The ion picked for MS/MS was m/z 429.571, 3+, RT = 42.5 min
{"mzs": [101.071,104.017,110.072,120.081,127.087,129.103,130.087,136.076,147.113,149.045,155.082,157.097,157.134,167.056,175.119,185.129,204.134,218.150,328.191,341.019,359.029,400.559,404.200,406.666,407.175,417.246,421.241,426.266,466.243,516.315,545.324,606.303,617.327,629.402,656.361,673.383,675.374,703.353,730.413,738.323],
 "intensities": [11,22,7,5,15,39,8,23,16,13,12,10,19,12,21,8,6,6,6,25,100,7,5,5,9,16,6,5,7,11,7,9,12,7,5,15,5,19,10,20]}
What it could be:
1) SPTDKELVAQAK	0.90
Explained intensity: 23%
Backbone bonds with an ion: 6 of 11
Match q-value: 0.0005
Protein match: Bcl-2-related ovarian killer protein (BOK, Q9UMX3)
Position in protein: 21-32
Explained peaks: 129.103 [y1-H2O], 147.113 [y1], 417.246 [y4], 101.071 [imm Q], 516.315 [y5], 157.097 [a2], 130.087 [y1-NH3], 400.559 [y11+++], 629.402 [y6], 218.150 [y2]

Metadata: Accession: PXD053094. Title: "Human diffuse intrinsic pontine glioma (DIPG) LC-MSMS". The sample was prepared from Homo sapiens. Recorded for this sample: material: anti-Flag immunoprecipitate from whole-cell lysate; extract: Flag affinity pull-down, SDS-PAGE gel bands. Protein digestion was performed with trypsin. Mass spectrometer Q Exactive HF, fragmentation HCD.